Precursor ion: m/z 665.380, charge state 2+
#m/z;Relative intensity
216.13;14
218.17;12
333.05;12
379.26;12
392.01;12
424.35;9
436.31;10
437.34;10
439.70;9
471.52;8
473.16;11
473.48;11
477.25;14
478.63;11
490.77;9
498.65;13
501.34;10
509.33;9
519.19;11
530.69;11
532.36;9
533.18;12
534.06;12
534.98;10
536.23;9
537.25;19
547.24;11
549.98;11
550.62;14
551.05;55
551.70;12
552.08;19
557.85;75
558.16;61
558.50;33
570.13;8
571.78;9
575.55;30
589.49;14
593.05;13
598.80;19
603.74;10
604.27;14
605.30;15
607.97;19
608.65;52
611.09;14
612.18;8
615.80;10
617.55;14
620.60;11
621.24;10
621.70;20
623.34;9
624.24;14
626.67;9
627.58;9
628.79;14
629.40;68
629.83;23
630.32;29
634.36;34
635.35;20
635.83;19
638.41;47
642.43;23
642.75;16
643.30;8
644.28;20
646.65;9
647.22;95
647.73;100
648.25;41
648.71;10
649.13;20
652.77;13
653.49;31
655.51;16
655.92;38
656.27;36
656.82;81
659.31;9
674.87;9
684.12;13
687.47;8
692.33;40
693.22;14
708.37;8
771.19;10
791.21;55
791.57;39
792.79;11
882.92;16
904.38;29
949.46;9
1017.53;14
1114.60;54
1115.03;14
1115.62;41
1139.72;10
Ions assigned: 477.25 = y4; 605.30 = y5 +Q; 692.33 = y6 +S; 791.21 = y7 +V; 904.38 = y8 +L; 1017.53 = y9 +L; 1114.60 = y10 +P; 557.85 = y10(2+); 216.13 = b2 +SK; 638.41 = b6; 708.37 = b7-NH3; 656.82 = parent-H2O(2+); 693.22 = y6 iso1
Proposed sequence: SKPLLVSQSSQR [99%]
Modified residues: none
Formula: C56H100N18O19
Intensity explained: 22%
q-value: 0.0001
Order not fixed by the main ion series: S1-K2, S9-R12

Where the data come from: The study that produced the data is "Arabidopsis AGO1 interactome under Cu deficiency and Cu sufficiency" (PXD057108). Sample origin: Arabidopsis thaliana. The study searches for proteins interacting with ARGONAUTE 1 (AGO1) in Arabidopsis seedlings grown under copper deficiency or copper sufficiency. Twin-Strep-tagged AGO1 complexes from independent transgenic lines were affinity purified and identified by tandem MS, with a TST-GFP line as a control for nonspecific binding. Sample conditions: strain: Col-0; material: seedlings; time: 12 days growth; extract: Strep-Tactin affinity purification of TST-AGO1 complexes. The peptides result from digestion with trypsin. Data were collected with CID fragmentation on Orbitrap Fusion. Fragment tolerance: 0.5 m/z.